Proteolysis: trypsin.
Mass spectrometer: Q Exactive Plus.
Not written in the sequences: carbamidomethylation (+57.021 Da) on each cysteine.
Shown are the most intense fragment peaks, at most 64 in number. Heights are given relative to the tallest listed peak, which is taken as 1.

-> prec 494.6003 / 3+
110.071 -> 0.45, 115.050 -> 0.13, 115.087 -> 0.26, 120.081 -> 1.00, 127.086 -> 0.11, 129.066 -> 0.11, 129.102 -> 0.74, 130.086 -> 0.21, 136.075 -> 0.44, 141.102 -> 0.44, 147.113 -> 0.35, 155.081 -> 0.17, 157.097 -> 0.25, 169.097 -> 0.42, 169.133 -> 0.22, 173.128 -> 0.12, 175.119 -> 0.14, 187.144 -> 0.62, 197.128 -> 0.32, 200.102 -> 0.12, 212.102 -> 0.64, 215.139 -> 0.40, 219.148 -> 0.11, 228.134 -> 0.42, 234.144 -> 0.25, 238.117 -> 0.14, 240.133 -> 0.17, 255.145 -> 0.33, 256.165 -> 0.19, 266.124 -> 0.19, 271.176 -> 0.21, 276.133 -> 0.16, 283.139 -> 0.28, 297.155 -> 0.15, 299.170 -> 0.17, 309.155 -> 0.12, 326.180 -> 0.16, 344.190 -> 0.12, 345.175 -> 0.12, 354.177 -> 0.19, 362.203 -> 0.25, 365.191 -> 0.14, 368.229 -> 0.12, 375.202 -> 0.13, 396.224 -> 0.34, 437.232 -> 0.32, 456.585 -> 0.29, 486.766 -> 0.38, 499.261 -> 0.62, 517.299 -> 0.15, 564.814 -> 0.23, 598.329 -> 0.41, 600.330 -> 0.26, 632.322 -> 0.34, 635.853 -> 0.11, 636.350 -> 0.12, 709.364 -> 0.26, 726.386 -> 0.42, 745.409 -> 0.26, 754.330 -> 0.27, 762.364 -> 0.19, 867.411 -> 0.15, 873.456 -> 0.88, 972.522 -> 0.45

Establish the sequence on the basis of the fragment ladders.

A neutral mass of 1480.779 Da follows from the precursor at m/z 494.6003 with charge 3+.

y series, C-terminal end first, starting from the mass of water plus a proton (19.018):
y1 147.113: +128.095 = K
y2 234.144: +87.031 = S
y3 362.203: +128.059 = Q
y4 499.261: +137.058 = H
y5 598.329: +99.068 = V
y6 726.386: +128.057 = Q
y7 873.456: +147.070 = F
y8 972.522: +99.066 = V
From: last y ion; to: whole peptide (MH+); difference: 509.26 = residues left unassigned

b series from the N-terminal end, starting value H+ (1.007):
b(n) 115.050: +114.043 = maybe N, or G + G
b(n) 212.102: +97.052 = P
b(n) 283.139: +71.037 = A
b(n) 354.177: +71.038 = A

Joining the ladders at b 354.177 and y 972.522: 156.09 = a gap, perhaps R, or G + V

Sequence with mass gaps: [gap 114.043]PAA[gap 156.09]VFQVHQSK.

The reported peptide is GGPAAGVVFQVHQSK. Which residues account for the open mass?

- GG: calculated 114.043, observed 114.043
- GV: calculated 156.090, observed 156.09
The whole peptide comes to 1480.779 Da, against 1480.779 measured.

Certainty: 99%
Peak assignments: {"110.071": "imm. H", "115.050": "b2", "120.081": "imm. F", "127.086": "GP-CO internal", "129.066": "AG internal", "129.102": "y1-H2O", "130.086": "y1-NH3", "141.102": "PA-CO internal", "147.113": "y1", "155.081": "GP internal", "157.097": "GV internal", "169.097": "PA internal", "200.102": "AAG internal", "212.102": "b3", "228.134": "QV internal", "234.144": "y2", "240.133": "PAA internal", "255.145": "a4", "256.165": "GVV internal", "266.124": "HQ internal", "276.133": "FQ internal", "283.139": "b4", "297.155": "GPAA internal", "299.170": "AAGV internal", "326.180": "a5", "344.190": "y3-H2O", "345.175": "y3-NH3", "354.177": "b5", "362.203": "y3", "365.191": "QVH internal", "375.202": "VFQ internal", "396.224": "PAAGV internal", "437.232": "y7++", "456.585": "y13+++", "486.766": "y8++", "499.261": "y4", "564.814": "y10++", "598.329": "y5", "600.330": "y11++", "635.853": "y12++", "636.350": "y12++ 13C", "709.364": "y6-NH3", "726.386": "y6", "873.456": "y7", "972.522": "y8"}